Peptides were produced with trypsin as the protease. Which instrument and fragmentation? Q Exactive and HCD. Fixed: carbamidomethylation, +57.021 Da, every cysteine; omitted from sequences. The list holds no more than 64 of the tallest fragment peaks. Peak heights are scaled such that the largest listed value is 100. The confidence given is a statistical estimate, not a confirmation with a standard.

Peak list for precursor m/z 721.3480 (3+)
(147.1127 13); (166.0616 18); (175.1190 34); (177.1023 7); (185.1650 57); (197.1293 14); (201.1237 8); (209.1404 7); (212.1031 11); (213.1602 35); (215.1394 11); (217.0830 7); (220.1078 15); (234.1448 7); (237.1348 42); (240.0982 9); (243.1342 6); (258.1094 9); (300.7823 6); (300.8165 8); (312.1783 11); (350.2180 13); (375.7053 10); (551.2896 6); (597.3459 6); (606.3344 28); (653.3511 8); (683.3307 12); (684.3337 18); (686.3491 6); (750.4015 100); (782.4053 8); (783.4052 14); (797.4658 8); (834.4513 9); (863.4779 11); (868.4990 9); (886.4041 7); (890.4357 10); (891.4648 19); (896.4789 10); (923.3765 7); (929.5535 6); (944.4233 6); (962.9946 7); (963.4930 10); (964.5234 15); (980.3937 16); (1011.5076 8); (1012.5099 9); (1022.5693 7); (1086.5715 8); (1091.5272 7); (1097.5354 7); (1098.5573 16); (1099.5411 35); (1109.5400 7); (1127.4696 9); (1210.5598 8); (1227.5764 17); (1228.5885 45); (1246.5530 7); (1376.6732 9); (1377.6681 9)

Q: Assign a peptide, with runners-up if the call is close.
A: [+42.0106]-MDDKEYVGFATLPNQVHR - 0.99

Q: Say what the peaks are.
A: 175.1190: y1 | 312.1783: y2 | 375.7053: y6++ | 653.3511: y5 | 750.4015: y6 | 863.4779: y7 | 923.3765: b7 | 964.5234: y8 | 980.3937: b8 | 1127.4696: b9
Probable co-eluting peptide: VHLLNAHGLDEAGIDGGGIFR (3+, m/z 721.04): 237.1348: b2 | 350.2180: b3 | 606.3344: y6 | 834.4513: y8 | 891.4648: y9 | 1376.6732: y14